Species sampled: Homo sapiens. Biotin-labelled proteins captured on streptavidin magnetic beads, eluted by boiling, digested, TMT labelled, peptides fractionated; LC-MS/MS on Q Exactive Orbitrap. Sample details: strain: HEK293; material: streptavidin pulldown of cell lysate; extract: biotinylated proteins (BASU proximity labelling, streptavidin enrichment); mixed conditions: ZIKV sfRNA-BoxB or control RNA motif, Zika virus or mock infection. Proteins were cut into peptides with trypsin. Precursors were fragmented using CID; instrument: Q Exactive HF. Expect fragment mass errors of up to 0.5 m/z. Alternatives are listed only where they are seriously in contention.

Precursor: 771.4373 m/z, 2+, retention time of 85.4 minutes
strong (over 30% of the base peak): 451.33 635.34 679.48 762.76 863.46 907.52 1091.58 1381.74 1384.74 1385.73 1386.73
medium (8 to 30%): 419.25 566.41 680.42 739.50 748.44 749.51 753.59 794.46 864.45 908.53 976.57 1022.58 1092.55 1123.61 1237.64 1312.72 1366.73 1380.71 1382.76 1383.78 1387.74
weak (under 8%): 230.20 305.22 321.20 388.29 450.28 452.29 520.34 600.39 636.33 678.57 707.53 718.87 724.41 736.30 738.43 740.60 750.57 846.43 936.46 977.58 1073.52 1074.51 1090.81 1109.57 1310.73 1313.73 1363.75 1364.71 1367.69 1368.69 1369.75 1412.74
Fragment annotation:
m/z 419.25: b1
m/z 451.33: y1
m/z 452.29: y1 iso1
m/z 520.34: b2
m/z 566.41: y2
m/z 635.34: b3
m/z 636.33: b3 iso1
m/z 679.48: y3
m/z 680.42: y3 iso1
m/z 748.44: b4
m/z 749.51: b4 iso1
m/z 762.76: prec-H2O 2+
m/z 794.46: y4
m/z 846.43: b5-NH3
m/z 863.46: b5
m/z 864.45: b5 iso1
m/z 907.52: y5
m/z 908.53: y5 iso1
m/z 976.57: b6
m/z 977.58: b6 iso1
m/z 1022.58: y6
m/z 1073.52: b7-H2O
m/z 1091.58: b7
m/z 1092.55: b7 iso1
m/z 1123.61: y7
Candidate: [TMTpro]-NTDLDLDK[TMTpro]
ID confidence: 99%
Modified residues: a TMTpro tag on the N-terminus and a TMTpro tag on K8 | Precursor error: +0.4 ppm | Intensity explained: 63% | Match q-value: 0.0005 | Source protein: Mediator of RNA polymerase II transcription subunit 17 (MED17, Q9NVC6) | Species: Homo sapiens | Residues whose order the peaks leave open: none